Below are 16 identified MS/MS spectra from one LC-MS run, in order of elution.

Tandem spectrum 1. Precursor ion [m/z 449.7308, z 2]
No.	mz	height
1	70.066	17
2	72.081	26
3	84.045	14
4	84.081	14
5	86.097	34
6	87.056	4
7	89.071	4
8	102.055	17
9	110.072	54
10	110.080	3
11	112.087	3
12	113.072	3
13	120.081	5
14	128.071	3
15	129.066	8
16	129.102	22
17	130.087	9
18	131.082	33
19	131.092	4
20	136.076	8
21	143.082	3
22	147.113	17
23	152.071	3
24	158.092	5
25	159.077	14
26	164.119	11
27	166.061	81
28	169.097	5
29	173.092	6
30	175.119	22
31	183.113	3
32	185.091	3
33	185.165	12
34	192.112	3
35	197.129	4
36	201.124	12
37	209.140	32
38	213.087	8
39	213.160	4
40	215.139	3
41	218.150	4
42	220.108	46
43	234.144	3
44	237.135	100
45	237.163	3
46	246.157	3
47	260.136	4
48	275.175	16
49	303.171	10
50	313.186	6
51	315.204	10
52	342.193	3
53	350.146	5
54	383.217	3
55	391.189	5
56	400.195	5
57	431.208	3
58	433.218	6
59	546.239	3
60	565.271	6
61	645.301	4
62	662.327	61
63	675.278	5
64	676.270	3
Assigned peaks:
| m/z | ion |
|---|---|
| 70.066 | immonium P |
| 72.081 | immonium V |
| 110.072 | immonium H |
| 112.087 | immonium R-NH3 |
| 120.081 | immonium F |
| 129.066 | internal GA |
| 158.092 | y1-NH3+ |
| 175.119 | y1+ |
| 185.091 | internal PD-CO |
| 209.140 | a2+ |
| 213.087 | internal PD |
| 237.135 | b2+ |
| 246.157 | y2+ |
| 350.146 | internal HPD |
| 391.189 | y7-H2O++ |
| 400.195 | y7++ |
| 431.208 | b4-H2O+ |
| 433.218 | y4-NH3+ |
| 565.271 | y5+ |
| 645.301 | y6-NH3+ |
| 662.327 | y6+ |
Candidate peptides:
  VHPDFGAR (0.98)
Species: Caenorhabditis elegans

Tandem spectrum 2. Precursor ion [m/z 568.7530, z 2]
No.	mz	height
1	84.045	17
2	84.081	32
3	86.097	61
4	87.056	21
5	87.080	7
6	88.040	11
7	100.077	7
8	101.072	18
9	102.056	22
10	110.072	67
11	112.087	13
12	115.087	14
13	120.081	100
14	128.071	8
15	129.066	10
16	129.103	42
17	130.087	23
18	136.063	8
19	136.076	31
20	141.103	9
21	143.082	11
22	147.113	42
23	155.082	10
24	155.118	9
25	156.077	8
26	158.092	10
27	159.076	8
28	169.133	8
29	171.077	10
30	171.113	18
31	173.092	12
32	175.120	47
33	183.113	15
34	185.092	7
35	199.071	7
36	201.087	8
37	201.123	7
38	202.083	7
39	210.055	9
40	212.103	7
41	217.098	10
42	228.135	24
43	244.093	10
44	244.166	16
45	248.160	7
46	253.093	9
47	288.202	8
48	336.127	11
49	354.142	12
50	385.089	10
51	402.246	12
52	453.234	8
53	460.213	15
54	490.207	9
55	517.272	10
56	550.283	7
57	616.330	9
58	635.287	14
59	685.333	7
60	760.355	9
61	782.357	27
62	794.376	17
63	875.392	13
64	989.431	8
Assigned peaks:
| m/z | ion |
|---|---|
| 84.045 | immonium E-H2O |
| 86.097 | immonium L/I |
| 87.056 | immonium N |
| 88.040 | immonium D |
| 102.056 | immonium E |
| 112.087 | immonium R-NH3 |
| 120.081 | immonium F |
| 158.092 | y1-NH3+ |
| 175.120 | y1+ |
| 288.202 | y2+ |
| 402.246 | y3+ |
| 517.272 | y4+ |
| 760.355 | y6+ |
| 875.392 | y7+ |
| 989.431 | y8+ |
Candidate peptides:
  FNDNEDNLR (0.99)
Species: Caenorhabditis elegans

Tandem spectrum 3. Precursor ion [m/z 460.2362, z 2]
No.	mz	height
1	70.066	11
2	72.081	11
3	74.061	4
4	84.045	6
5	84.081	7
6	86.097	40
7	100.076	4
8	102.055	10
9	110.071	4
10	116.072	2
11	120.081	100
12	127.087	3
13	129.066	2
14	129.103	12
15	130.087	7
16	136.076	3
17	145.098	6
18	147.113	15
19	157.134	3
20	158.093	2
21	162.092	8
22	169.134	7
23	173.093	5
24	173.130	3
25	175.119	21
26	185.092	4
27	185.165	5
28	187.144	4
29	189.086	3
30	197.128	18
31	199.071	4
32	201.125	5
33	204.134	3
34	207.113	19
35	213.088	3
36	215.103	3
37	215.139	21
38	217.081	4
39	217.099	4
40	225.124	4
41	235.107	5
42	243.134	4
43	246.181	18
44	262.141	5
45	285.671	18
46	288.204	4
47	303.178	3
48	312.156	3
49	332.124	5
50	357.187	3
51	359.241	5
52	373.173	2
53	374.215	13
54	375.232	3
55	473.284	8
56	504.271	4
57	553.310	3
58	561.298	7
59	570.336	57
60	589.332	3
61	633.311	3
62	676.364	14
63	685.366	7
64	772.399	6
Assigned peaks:
| m/z | ion |
|---|---|
| 70.066 | immonium P |
| 72.081 | immonium V |
| 84.045 | immonium Q-NH3 |
| 120.081 | immonium F |
| 158.093 | y1-NH3+ |
| 169.134 | internal PV-CO |
| 175.119 | y1+ |
| 185.092 | internal DP-CO |
| 197.128 | internal PV |
| 207.113 | a2+ |
| 213.088 | internal DP |
| 217.099 | b2-H2O+ |
| 235.107 | b2+ |
| 285.671 | y5++ |
| 303.178 | y2+ |
| 312.156 | internal DPV |
| 332.124 | b3-H2O+ |
| 357.187 | y3-NH3+ |
| 374.215 | y3+ |
| 473.284 | y4+ |
| 553.310 | y5-NH3+ |
| 570.336 | y5+ |
| 685.366 | y6+ |
| 772.399 | y7+ |
Candidate peptides:
  FSDPVAQR (0.99)
Species: Caenorhabditis elegans

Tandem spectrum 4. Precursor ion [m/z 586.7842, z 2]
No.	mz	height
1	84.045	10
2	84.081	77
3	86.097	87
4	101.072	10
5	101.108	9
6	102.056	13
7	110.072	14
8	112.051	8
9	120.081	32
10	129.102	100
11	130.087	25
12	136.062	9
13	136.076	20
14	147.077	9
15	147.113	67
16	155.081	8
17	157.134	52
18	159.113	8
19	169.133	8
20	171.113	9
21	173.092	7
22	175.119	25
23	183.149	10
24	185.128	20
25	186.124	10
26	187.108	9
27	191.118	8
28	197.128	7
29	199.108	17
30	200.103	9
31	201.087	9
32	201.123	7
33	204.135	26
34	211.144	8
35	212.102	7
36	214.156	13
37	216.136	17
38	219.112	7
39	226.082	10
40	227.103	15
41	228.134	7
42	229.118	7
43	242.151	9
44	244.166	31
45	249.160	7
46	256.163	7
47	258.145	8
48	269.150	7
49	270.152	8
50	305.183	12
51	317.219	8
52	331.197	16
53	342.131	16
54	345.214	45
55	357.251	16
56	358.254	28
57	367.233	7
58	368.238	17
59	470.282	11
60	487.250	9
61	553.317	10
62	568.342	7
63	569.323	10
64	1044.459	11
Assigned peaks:
| m/z | ion |
|---|---|
| 84.081 | immonium K-NH3 |
| 101.108 | a1+ |
| 120.081 | immonium F |
| 129.102 | y1-H2O+ |
| 130.087 | y1-NH3+ |
| 147.113 | y1+ |
| 186.124 | y2-H2O+ |
| 187.108 | y2-NH3+ |
| 204.135 | y2+ |
| 305.183 | y3+ |
| 1044.459 | y9+ |
Candidate peptides:
  KTDDFNFTGK (0.90)
Species: Caenorhabditis elegans

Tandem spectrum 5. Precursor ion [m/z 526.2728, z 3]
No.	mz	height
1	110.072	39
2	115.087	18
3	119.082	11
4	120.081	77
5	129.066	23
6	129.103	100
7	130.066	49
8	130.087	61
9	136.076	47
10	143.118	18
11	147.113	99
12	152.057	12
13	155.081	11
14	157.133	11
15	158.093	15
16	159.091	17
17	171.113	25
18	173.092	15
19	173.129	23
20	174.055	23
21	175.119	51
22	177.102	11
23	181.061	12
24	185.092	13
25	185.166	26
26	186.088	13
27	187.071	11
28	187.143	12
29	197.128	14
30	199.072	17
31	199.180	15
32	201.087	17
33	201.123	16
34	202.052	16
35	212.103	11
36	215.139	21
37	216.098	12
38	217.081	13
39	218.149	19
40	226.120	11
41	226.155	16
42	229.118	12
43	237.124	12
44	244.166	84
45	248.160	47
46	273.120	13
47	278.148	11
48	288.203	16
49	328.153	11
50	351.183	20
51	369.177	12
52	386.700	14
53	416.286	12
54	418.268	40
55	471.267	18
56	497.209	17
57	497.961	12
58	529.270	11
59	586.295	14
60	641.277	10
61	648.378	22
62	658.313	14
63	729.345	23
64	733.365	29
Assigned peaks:
| m/z | ion |
|---|---|
| 120.081 | immonium F |
| 129.103 | y1-H2O+ |
| 130.087 | y1-NH3+ |
| 147.113 | y1+ |
| 226.155 | y2-H2O+ |
| 244.166 | y2+ |
| 529.270 | b4+ |
| 641.277 | b5-NH3+ |
| 648.378 | y6+ |
| 658.313 | b5+ |
| 729.345 | b6+ |
Candidate peptides:
  KREDEAAEGFSLPK (0.90)
Species: Caenorhabditis elegans

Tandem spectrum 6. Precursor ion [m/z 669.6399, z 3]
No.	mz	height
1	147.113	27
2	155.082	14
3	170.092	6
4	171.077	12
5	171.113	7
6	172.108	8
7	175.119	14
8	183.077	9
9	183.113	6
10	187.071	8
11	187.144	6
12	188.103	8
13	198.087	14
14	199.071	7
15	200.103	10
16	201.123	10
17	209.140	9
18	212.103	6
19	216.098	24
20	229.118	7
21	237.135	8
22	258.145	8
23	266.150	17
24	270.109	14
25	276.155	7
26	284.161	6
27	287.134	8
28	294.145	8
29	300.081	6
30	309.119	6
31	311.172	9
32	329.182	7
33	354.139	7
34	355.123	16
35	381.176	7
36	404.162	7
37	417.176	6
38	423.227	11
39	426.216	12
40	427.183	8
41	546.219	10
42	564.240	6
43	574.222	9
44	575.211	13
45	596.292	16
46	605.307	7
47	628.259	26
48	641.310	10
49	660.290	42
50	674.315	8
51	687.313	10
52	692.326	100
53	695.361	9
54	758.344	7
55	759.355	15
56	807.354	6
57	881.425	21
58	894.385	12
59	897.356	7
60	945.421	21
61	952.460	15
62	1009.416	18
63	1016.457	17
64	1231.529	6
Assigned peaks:
| m/z | ion |
|---|---|
| 172.108 | a2+ |
| 175.119 | y1+ |
| 183.077 | b2-NH3+ |
| 200.103 | b2+ |
| 287.134 | y5++ |
| 354.139 | b4-H2O+ |
| 355.123 | b4-NH3+ |
| 426.216 | y4+ |
| 564.240 | y11-NH3++ |
| 574.222 | b6-H2O+ |
| 575.211 | b6-NH3+ |
| 596.292 | y6-CH4SO+ |
| 660.290 | y6+ |
| 687.313 | b7-H2O+ |
| 695.361 | y7-CH4SO+ |
| 758.344 | b8-H2O+ |
| 759.355 | y7+ |
| 881.425 | y9-CH4SO+ |
| 945.421 | y9+ |
| 952.460 | y10-CH4SO+ |
| 1016.457 | y10+ |
Candidate peptides:
  QAGDYGLASQAGEVSM(+15.99)GGHR (0.90)
Species: Caenorhabditis elegans
Further peaks fit a co-eluting peptide: QSLDSDPGDFEK [z=2] - y1+ 147.113, b2+ 216.098, y2+ 276.155, b3+ 329.182, y6+ 692.326, y7+ 807.354, y8+ 894.385, y9+ 1009.416

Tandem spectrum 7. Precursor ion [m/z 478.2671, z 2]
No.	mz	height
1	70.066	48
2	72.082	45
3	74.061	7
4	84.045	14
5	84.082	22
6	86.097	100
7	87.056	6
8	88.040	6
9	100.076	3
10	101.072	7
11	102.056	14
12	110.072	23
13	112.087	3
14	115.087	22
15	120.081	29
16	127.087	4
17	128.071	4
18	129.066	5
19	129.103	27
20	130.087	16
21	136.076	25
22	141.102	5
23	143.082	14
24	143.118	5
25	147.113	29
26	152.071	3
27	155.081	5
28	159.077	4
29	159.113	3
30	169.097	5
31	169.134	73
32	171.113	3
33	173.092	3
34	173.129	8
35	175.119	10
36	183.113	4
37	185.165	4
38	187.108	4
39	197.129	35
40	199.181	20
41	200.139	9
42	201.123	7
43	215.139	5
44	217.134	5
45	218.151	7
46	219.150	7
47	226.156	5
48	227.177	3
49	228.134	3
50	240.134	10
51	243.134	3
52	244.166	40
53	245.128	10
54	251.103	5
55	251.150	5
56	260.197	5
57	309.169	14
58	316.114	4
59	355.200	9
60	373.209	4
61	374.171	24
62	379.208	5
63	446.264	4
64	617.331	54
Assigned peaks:
| m/z | ion |
|---|---|
| 70.066 | immonium P |
| 72.082 | immonium V |
| 84.045 | immonium E-H2O |
| 84.082 | immonium K-NH3 |
| 102.056 | immonium E |
| 115.087 | a2+ |
| 120.081 | immonium F |
| 129.103 | y1-H2O+ |
| 130.087 | y1-NH3+ |
| 143.082 | b2+ |
| 147.113 | y1+ |
| 226.156 | y2-H2O+ |
| 240.134 | b3+ |
| 244.166 | y2+ |
| 309.169 | y5++ |
| 355.200 | y3-H2O+ |
| 373.209 | y3+ |
| 374.171 | internal PFE |
| 617.331 | y5+ |
Candidate peptides:
  AAPVPFEPK (0.99)
Species: Caenorhabditis elegans

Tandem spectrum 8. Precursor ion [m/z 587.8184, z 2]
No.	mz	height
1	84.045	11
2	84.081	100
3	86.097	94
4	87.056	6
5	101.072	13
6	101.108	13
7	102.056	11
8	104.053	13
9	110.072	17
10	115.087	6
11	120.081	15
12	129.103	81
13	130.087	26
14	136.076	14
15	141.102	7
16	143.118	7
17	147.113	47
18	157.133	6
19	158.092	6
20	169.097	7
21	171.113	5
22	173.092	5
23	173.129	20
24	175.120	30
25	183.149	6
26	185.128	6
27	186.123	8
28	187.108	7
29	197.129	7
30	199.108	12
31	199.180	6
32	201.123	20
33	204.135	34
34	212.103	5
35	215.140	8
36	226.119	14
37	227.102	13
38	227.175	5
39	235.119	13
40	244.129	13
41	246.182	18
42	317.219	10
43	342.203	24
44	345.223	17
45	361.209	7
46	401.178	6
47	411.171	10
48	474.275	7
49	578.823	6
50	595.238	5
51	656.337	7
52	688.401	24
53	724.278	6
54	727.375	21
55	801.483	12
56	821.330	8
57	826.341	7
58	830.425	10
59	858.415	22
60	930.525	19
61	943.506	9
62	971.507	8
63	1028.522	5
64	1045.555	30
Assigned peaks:
| m/z | ion |
|---|---|
| 84.045 | immonium E-H2O |
| 84.081 | immonium K-NH3 |
| 86.097 | immonium L/I |
| 101.108 | immonium K |
| 102.056 | immonium E |
| 104.053 | immonium M |
| 129.103 | y1-H2O+ |
| 130.087 | y1-NH3+ |
| 147.113 | y1+ |
| 186.123 | y2-H2O+ |
| 187.108 | y2-NH3+ |
| 204.135 | y2+ |
| 317.219 | y3+ |
| 401.178 | b3+ |
| 656.337 | b6+ |
| 727.375 | b7+ |
| 830.425 | a8+ |
| 858.415 | b8+ |
| 943.506 | a9+ |
| 971.507 | b9+ |
| 1028.522 | b10+ |
Candidate peptides:
  REDVVGAMLGK (0.99)
Species: Caenorhabditis elegans

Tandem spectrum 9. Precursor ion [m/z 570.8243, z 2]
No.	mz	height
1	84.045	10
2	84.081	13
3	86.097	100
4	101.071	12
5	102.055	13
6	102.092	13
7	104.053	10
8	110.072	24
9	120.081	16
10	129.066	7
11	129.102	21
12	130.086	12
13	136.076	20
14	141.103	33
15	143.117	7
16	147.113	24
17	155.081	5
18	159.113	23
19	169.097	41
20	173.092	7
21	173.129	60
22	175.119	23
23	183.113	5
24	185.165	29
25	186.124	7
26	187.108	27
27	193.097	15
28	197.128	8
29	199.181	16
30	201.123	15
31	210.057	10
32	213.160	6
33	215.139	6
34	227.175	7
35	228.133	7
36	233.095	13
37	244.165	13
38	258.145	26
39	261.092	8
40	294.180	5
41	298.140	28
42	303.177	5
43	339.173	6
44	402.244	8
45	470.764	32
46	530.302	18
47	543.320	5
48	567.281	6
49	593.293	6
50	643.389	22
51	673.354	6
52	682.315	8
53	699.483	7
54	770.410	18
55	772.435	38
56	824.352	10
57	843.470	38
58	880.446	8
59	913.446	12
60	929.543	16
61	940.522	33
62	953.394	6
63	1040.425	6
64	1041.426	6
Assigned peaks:
| m/z | ion |
|---|---|
| 84.045 | immonium E-H2O |
| 86.097 | immonium L/I |
| 101.071 | immonium Q |
| 102.055 | immonium E |
| 173.129 | a2+ |
| 175.119 | y1+ |
| 183.113 | b2-H2O+ |
| 201.123 | b2+ |
| 298.140 | internal PAE |
| 303.177 | y2+ |
| 402.244 | y3+ |
| 470.764 | y8++ |
| 530.302 | y4+ |
| 643.389 | y5+ |
| 772.435 | y6+ |
| 843.470 | y7+ |
| 940.522 | y8+ |
Candidate peptides:
  SLPAEIQVQR (0.99)
Species: Caenorhabditis elegans

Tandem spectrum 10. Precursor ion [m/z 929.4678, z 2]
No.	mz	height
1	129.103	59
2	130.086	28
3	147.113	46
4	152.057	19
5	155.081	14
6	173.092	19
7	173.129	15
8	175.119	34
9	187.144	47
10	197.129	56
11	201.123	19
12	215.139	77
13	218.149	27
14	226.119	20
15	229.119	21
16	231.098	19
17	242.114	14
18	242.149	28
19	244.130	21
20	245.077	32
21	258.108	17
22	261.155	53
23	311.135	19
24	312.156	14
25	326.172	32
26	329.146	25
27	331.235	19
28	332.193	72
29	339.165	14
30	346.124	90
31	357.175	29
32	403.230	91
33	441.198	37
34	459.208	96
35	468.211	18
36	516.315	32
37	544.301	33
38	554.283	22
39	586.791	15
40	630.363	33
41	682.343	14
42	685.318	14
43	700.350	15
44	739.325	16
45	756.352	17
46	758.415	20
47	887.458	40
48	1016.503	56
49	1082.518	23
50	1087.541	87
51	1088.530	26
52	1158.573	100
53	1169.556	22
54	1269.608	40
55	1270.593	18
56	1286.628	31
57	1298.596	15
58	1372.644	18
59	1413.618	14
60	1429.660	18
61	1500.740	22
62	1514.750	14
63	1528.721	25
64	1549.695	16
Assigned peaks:
| m/z | ion |
|---|---|
| 129.103 | y1-H2O+ |
| 130.086 | y1-NH3+ |
| 147.113 | y1+ |
| 187.144 | a2+ |
| 197.129 | b2-H2O+ |
| 201.123 | internal DL-CO |
| 215.139 | b2+ |
| 229.119 | internal DL |
| 231.098 | internal TE |
| 242.149 | internal LQ |
| 244.130 | y2-NH3+ |
| 245.077 | internal ED |
| 258.108 | internal EQ |
| 261.155 | y2+ |
| 326.172 | b3-H2O+ |
| 332.193 | y3+ |
| 346.124 | internal TED |
| 357.175 | internal DLQ |
| 403.230 | y4+ |
| 441.198 | b4-H2O+ |
| 459.208 | b4+ |
| 516.315 | y5+ |
| 554.283 | b5-H2O+ |
| 630.363 | y6+ |
| 682.343 | b6-H2O+ |
| 700.350 | b6+ |
| 758.415 | y7+ |
| 887.458 | y8+ |
| 1016.503 | y9+ |
| 1087.541 | y10+ |
| 1158.573 | y11+ |
| 1269.608 | y12-NH3+ |
| 1286.628 | y12+ |
| 1514.750 | y14+ |
Candidate peptides:
  LTEDLQAAEEQNLAANK (0.99)
Species: Caenorhabditis elegans

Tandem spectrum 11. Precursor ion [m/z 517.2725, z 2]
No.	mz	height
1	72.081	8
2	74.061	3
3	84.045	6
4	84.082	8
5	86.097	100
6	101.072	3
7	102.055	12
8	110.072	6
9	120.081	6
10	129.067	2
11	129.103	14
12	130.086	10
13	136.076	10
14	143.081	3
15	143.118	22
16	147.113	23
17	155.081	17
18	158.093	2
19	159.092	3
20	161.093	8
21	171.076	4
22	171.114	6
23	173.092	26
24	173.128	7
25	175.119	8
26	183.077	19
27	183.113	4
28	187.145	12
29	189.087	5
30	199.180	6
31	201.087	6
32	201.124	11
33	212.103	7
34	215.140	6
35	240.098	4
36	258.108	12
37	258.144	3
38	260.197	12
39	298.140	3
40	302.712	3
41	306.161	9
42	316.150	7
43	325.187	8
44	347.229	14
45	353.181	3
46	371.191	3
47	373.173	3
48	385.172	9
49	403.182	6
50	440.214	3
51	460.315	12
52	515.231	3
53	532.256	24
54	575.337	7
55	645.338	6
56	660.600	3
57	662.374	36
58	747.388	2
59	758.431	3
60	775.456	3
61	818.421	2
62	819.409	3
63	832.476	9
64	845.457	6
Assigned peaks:
| m/z | ion |
|---|---|
| 74.061 | a1+ |
| 84.045 | immonium E-H2O |
| 86.097 | immonium L/I |
| 102.055 | immonium E |
| 158.093 | y1-NH3+ |
| 161.093 | a2+ |
| 171.076 | b2-H2O+ |
| 175.119 | y1+ |
| 189.087 | b2+ |
| 258.108 | b3-H2O+ |
| 306.161 | y2+ |
| 371.191 | b4-H2O+ |
| 515.231 | y4-NH3+ |
| 532.256 | y4+ |
| 645.338 | y5+ |
| 758.431 | y6+ |
| 845.457 | y7+ |
Candidate peptides:
  TSSLIPEMR (0.99)
Species: Caenorhabditis elegans

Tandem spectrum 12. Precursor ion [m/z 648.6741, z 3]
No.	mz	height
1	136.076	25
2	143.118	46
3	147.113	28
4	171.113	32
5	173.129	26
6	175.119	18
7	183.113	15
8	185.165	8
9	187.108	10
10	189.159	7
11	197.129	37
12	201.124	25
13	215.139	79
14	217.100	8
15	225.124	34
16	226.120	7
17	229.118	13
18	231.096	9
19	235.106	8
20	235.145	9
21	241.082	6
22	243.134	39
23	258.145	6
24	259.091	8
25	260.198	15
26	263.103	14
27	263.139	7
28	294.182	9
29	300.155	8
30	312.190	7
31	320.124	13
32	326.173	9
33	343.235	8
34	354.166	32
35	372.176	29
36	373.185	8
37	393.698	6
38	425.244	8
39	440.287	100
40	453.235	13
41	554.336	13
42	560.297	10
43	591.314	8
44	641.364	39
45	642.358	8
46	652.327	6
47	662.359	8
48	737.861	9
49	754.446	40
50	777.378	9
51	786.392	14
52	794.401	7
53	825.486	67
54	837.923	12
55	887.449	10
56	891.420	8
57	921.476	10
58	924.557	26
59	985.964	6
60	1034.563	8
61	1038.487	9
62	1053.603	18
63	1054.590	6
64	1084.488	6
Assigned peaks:
| m/z | ion |
|---|---|
| 136.076 | immonium Y |
| 143.118 | a2+ |
| 147.113 | y1+ |
| 171.113 | b2+ |
| 260.198 | y2+ |
| 312.190 | y5++ |
| 641.364 | b7+ |
| 652.327 | y11++ |
| 737.861 | y13++ |
| 794.401 | y14++ |
| 837.923 | y15++ |
| 887.449 | y16++ |
Candidate peptides:
  AVVSINGPHAQC(+57.02)SYSLLK (0.90)
Species: Caenorhabditis elegans

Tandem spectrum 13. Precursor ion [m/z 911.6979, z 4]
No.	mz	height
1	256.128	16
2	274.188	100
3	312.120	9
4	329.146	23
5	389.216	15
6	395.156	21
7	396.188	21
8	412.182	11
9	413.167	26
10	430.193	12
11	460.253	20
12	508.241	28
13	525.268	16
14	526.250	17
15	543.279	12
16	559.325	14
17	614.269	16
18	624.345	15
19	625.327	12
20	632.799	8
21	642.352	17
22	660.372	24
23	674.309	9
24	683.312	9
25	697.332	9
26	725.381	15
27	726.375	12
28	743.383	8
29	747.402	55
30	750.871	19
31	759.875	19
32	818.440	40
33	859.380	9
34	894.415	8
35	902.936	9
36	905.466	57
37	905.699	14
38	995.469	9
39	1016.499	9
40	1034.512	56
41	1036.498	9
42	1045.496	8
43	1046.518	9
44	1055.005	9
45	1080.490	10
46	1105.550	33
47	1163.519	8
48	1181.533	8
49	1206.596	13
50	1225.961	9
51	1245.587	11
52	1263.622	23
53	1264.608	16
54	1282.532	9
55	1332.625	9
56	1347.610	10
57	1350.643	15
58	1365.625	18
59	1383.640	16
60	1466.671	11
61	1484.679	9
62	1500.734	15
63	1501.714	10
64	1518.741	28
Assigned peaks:
| m/z | ion |
|---|---|
| 256.128 | internal PAS |
| 274.188 | y2+ |
| 312.120 | b3-NH3+ |
| 329.146 | b3+ |
| 389.216 | y3+ |
| 412.182 | b4-H2O+ |
| 413.167 | b4-NH3+ |
| 430.193 | b4+ |
| 460.253 | y4+ |
| 525.268 | b5-H2O+ |
| 526.250 | b5-NH3+ |
| 543.279 | b5+ |
| 559.325 | y5+ |
| 625.327 | b6-NH3+ |
| 642.352 | b6+ |
| 660.372 | y6+ |
| 725.381 | b7-H2O+ |
| 726.375 | b7-NH3+ |
| 747.402 | y7+ |
| 750.871 | y16-H2O++ |
| 759.875 | y16++ |
| 818.440 | y8+ |
| 902.936 | b18-H2O++ |
| 905.466 | y9+ |
| 1016.499 | y10-H2O+ |
| 1034.512 | y10+ |
| 1055.005 | b21-NH3++ |
| 1105.550 | y11+ |
| 1206.596 | y12+ |
| 1263.622 | y13+ |
| 1350.643 | y14+ |
| 1500.734 | y16-H2O+ |
| 1501.714 | y31++ |
| 1518.741 | y16+ |
Candidate peptides:
  QAETLVTPVSSPHASDTTTTTPASGTAESASTVADVR (0.99)
Species: Caenorhabditis elegans

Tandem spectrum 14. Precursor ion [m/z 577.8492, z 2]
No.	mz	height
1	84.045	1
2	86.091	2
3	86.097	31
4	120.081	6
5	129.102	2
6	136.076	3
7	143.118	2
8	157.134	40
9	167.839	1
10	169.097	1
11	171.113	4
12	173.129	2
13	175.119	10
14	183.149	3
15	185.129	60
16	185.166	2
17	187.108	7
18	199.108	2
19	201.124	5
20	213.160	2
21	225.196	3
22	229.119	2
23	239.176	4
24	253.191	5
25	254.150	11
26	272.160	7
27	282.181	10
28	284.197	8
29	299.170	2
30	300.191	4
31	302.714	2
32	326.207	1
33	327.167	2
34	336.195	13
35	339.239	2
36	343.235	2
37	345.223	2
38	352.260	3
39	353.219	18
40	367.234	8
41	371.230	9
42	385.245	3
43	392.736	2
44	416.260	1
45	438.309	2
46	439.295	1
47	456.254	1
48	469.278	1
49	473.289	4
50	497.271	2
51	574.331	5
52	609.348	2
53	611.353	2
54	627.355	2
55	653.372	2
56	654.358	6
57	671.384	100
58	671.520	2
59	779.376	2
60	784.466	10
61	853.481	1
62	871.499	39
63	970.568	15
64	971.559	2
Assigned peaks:
| m/z | ion |
|---|---|
| 86.097 | immonium L/I |
| 143.118 | internal GI-CO |
| 157.134 | a2+ |
| 169.097 | internal VS-H2O |
| 171.113 | internal GI |
| 173.129 | internal SL-CO |
| 175.119 | y1+ |
| 185.129 | b2+ |
| 185.166 | internal LV-CO |
| 187.108 | internal VS |
| 199.108 | internal PT |
| 201.124 | internal SL |
| 213.160 | internal LV |
| 282.181 | internal LVS-H2O |
| 284.197 | b3+ |
| 299.170 | internal GAGI |
| 300.191 | internal LVS |
| 327.167 | internal PTGA |
| 336.195 | y7++ |
| 343.235 | a4+ |
| 345.223 | y3+ |
| 353.219 | b4-H2O+ |
| 371.230 | b4+ |
| 392.736 | y8++ |
| 416.260 | y4+ |
| 456.254 | y5-NH3+ |
| 473.289 | y5+ |
| 497.271 | internal PTGAGI |
| 574.331 | y6+ |
| 653.372 | y7-H2O+ |
| 654.358 | y7-NH3+ |
| 671.384 | y7+ |
| 784.466 | y8+ |
| 853.481 | y9-H2O+ |
| 871.499 | y9+ |
| 970.568 | y10+ |
Candidate peptides:
  ALVSLPTGAGIR (0.99)
Species: Caenorhabditis elegans

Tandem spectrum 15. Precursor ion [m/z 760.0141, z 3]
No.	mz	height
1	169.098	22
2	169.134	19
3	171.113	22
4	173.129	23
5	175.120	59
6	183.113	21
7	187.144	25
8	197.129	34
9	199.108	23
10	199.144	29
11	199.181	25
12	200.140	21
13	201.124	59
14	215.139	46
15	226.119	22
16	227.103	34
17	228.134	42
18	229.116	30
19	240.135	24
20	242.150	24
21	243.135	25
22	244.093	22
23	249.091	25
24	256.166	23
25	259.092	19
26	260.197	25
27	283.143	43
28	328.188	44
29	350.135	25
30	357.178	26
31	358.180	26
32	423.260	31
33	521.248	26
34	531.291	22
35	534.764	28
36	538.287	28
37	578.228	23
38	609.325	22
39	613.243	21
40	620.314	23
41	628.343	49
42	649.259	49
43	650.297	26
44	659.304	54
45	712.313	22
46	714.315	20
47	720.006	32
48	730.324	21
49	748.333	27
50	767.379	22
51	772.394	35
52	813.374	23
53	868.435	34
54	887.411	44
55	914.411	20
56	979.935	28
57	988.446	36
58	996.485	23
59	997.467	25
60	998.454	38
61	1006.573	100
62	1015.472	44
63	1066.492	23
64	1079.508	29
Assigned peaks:
| m/z | ion |
|---|---|
| 249.091 | b2+ |
| 260.197 | y2+ |
| 350.135 | internal DYA |
| 423.260 | y3+ |
| 538.287 | y4+ |
| 578.228 | b5+ |
| 609.325 | y5+ |
| 649.259 | b6+ |
| 730.324 | b7-H2O+ |
| 748.333 | b7+ |
| 772.394 | y6+ |
| 813.374 | b8-CH4SO+ |
| 887.411 | y7+ |
| 997.467 | y8-H2O+ |
| 998.454 | y8-NH3+ |
| 1015.472 | y8+ |
Candidate peptides:
  M(+15.99)TSQNAVEEGTVQDYADYLK (0.99)
Species: Caenorhabditis elegans

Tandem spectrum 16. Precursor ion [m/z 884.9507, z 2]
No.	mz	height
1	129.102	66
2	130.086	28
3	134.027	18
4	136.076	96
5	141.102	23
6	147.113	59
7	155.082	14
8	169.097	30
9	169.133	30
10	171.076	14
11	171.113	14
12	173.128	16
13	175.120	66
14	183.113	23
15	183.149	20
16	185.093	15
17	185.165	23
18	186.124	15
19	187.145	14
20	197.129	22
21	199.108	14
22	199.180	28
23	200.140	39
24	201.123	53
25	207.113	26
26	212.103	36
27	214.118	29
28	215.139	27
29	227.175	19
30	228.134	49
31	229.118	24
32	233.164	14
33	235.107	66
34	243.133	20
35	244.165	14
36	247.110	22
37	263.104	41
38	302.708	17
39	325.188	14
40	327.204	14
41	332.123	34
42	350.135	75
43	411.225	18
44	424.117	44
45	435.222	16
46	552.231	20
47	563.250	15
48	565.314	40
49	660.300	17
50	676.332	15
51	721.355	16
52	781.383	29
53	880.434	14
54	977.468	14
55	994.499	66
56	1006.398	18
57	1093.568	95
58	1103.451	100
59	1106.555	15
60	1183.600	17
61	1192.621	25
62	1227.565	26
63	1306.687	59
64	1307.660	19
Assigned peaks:
| m/z | ion |
|---|---|
| 136.076 | immonium Y |
| 175.120 | y1+ |
| 207.113 | a2+ |
| 235.107 | b2+ |
| 327.204 | internal INV |
| 332.123 | b3-H2O+ |
| 350.135 | b3+ |
| 565.314 | y4+ |
| 676.332 | b6+ |
| 781.383 | y6+ |
| 977.468 | y8-NH3+ |
| 994.499 | y8+ |
| 1093.568 | y9+ |
| 1192.621 | y10+ |
| 1306.687 | y11+ |
Candidate peptides:
  YADINVVNVTDNYIR (0.99)
Species: Caenorhabditis elegans

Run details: The study's record names Caenorhabditis elegans and Homo sapiens. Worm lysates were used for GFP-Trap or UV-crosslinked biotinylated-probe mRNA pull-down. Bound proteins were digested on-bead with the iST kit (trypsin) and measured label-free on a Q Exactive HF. Protein cleavage by trypsin. Acquisition: HCD on Q Exactive HF.